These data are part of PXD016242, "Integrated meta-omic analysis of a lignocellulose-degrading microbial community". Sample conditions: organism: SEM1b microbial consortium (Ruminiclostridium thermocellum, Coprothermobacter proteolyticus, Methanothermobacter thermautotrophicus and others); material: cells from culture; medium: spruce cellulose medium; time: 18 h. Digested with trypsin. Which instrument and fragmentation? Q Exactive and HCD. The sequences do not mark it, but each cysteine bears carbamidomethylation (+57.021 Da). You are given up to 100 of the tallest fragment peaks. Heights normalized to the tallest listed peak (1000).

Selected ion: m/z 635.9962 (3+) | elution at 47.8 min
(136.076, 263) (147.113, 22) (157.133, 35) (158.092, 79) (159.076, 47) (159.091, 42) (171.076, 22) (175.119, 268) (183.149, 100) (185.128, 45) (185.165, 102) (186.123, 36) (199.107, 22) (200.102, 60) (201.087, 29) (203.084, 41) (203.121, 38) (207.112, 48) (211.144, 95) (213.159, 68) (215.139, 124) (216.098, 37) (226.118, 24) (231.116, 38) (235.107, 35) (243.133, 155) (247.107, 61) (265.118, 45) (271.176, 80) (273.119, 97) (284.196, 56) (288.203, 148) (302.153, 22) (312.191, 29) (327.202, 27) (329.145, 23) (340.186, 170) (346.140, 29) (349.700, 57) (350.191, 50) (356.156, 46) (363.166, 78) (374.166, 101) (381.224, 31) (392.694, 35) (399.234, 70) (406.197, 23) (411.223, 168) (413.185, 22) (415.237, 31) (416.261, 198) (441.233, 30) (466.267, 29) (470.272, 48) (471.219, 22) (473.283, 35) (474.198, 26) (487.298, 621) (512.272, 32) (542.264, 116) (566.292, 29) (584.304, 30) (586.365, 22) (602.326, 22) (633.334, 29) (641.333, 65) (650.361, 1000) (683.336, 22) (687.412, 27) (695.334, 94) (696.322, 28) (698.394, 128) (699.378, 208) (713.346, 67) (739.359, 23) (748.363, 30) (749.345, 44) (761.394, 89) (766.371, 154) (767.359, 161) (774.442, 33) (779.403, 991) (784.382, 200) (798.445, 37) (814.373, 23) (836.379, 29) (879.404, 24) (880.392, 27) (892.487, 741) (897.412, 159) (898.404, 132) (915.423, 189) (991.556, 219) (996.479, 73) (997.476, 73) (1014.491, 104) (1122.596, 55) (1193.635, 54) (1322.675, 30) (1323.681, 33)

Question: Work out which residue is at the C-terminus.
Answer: R = arginine.

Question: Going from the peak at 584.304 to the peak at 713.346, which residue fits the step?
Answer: Here the gap is 129.042, a match for glutamate (E) with its residue mass of 129.043.

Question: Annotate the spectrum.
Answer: {"Y immonium": 136.076, "y1-NH3": 158.092, "b2": 159.076, "y1": 175.119, "PL-CO internal": 183.149, "VI-CO internal": 185.165, "TP internal": 199.107, "AQ internal": 200.102, "EA internal": 201.087, "AM internal": 203.084, "MV-CO internal": 203.121, "YA-CO internal": 207.112, "PL internal": 211.144, "VI internal": 213.159, "LE-CO internal": 215.139, "NT internal": 216.098, "MV internal": 231.116, "YA internal": 235.107, "LE internal": 243.133, "y2-NH3": 271.176, "b3": 273.119, "y2": 288.203, "AMV internal": 302.153, "TPL internal": 312.191, "PLE internal": 340.186, "b4-H2O": 356.156, "YAQ internal": 363.166, "b4": 374.166, "y3-NH3": 399.234, "IEY internal": 406.197, "PLEA internal": 411.223, "AMVI internal": 415.237, "y3": 416.261, "TPLE internal": 441.233, "y4-NH3": 470.272, "b5": 471.219, "y4": 487.298, "PLEAM internal": 542.264, "b6-H2O": 566.292, "b6": 584.304, "y5-NH3": 633.334, "PLEAMV internal": 641.333, "y5": 650.361, "b7-H2O": 695.334, "b7-NH3": 696.322, "b7": 713.346, "y6-H2O": 761.394, "b8-H2O": 766.371, "b8-NH3": 767.359, "y6": 779.403, "b8": 784.382, "y7": 892.487, "b9-H2O": 897.412, "b9-NH3": 898.404, "b9": 915.423, "y8": 991.556, "b10-H2O": 996.479, "b10-H2O isotope": 997.476, "b10": 1014.491, "y9": 1122.596, "y10": 1193.635, "y11": 1322.675, "y11 isotope": 1323.681}

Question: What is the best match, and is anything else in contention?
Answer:
#1 TGNTPLEAMVIEYAQLR, probability 0.99